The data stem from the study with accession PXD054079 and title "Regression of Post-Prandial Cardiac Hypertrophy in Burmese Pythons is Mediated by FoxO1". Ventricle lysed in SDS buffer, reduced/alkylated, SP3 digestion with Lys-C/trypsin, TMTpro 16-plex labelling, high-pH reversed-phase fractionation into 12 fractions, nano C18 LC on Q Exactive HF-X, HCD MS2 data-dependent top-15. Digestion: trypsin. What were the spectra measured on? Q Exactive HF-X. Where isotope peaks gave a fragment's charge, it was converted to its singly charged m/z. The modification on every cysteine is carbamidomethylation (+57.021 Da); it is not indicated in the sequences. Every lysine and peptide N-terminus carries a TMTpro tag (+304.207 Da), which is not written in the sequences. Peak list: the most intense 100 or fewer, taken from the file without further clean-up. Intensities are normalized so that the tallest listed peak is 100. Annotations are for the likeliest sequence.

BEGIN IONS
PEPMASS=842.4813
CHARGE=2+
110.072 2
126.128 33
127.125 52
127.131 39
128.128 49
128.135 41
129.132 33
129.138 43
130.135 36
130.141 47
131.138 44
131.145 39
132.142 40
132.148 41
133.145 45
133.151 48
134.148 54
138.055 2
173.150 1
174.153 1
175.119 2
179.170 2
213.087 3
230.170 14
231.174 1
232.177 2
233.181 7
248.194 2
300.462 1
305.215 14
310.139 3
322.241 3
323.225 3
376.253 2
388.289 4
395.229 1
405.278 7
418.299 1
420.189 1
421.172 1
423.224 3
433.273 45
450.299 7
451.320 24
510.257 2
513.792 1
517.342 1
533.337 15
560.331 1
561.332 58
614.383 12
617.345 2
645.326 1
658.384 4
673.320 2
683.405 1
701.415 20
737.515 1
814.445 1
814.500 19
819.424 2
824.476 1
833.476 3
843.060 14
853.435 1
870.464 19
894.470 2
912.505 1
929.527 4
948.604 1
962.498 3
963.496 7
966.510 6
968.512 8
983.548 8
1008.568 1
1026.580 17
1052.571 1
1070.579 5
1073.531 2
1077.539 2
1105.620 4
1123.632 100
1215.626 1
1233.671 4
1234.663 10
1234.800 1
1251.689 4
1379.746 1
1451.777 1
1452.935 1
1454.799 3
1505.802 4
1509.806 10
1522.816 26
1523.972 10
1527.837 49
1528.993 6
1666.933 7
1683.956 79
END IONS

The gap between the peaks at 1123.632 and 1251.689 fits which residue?
Taking the difference yields 128.057, in agreement with glutamine (Q), residue mass 128.059.

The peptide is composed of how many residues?
The peptide has 9 residues.

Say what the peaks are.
{"451.32": "y1 +K", "614.38": "y2 +Y", "701.42": "y3 +S", "814.50": "y4 +I", "929.53": "y5 +D", "1026.58": "y6 +P", "513.79": "y6 2+", "1123.63": "y7 +P", "1251.69": "y8 +Q", "433.27": "b1 +Q", "561.33": "b2 +Q", "658.38": "b3 +P", "870.46": "b5 +PD", "983.55": "b6 +I", "1070.58": "b7 +S", "683.41": "y3-H2O", "912.51": "y5-NH3", "1008.57": "y6-H2O", "1105.62": "y7-H2O", "1233.67": "y8-H2O", "1234.66": "y8-NH3", "617.35": "y8-H2O 2+", "853.44": "b5-NH3", "1052.57": "b7-H2O", "1215.63": "b8-H2O", "405.28": "a1", "533.34": "a2", "833.48": "parent-H2O 2+", "1683.96": "parent", "213.09": "internal-PD", "310.14": "internal-PPD", "423.22": "internal-PPDI", "510.26": "internal-PPDIS", "673.32": "internal-PPDISY", "305.22": "whole tag", "126.13": "tag reporter", "127.13": "tag reporter", "127.13": "tag reporter", "128.13": "tag reporter", "128.14": "tag reporter", "129.13": "tag reporter", "129.14": "tag reporter", "130.14": "tag reporter", "130.14": "tag reporter", "131.14": "tag reporter", "131.15": "tag reporter", "132.14": "tag reporter", "132.15": "tag reporter", "133.15": "tag reporter", "133.15": "tag reporter", "134.15": "tag reporter"}

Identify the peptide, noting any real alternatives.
{"QQPPDISYK": "firm, 99%"}

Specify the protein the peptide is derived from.
TBC1 domain family member 4 (TBC1D4, A0A9F2N6S8), residues 617 to 625.

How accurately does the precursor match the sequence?
Calculated m/z: 842.4817; error: -0.5 ppm.

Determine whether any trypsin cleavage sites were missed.
Missed cleavages: none.

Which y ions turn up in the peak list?
y1, y2, y3, y4, y5, y6, y7 and y8.